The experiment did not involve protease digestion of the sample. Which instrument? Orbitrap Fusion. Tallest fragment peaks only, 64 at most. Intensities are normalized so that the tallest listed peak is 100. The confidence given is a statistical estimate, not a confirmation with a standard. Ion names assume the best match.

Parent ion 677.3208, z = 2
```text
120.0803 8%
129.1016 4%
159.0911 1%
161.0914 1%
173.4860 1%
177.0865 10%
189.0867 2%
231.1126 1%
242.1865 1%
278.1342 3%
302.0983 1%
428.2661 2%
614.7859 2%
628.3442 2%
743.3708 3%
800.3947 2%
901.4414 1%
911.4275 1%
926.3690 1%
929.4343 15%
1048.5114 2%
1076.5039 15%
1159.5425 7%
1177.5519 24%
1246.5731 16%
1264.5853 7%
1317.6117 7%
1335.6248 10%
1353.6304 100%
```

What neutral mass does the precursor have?
It is 1352.627 Da, since (m/z − 1.00728) × 2 gives that value.

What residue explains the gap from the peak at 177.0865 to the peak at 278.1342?
The difference is 101.0477, which corresponds to threonine (T), residue mass 101.0477.

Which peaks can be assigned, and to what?
177.0865,y2
278.1342,y3
926.3690,y9
242.1865,b2
428.2661,b3
628.3442,b5
743.3708,b6
800.3947,b7
929.4343,b8
1076.5039,b9
1177.5519,b10
1264.5853,b11
911.4275,b8-H2O
1159.5425,b10-H2O
1246.5731,b11-H2O
901.4414,a8
1048.5114,a9
1353.6304,precursor
161.0914,int. TS-CO
189.0867,int. TS
302.0983,int. EDG
120.0803,imm F
159.0911,imm W

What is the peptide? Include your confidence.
{"KLWAEDGEFTSA": "confident"}

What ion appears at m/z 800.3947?
m/z 800.3947 is labelled b7, which refers to the first 7 residues (KLWAEDG), charge 1+.

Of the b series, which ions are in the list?
b2, b3, b5, b6, b7, b8, b9, b10 and b11.

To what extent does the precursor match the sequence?
We calculate m/z 677.3197, so the error is +1.6 ppm.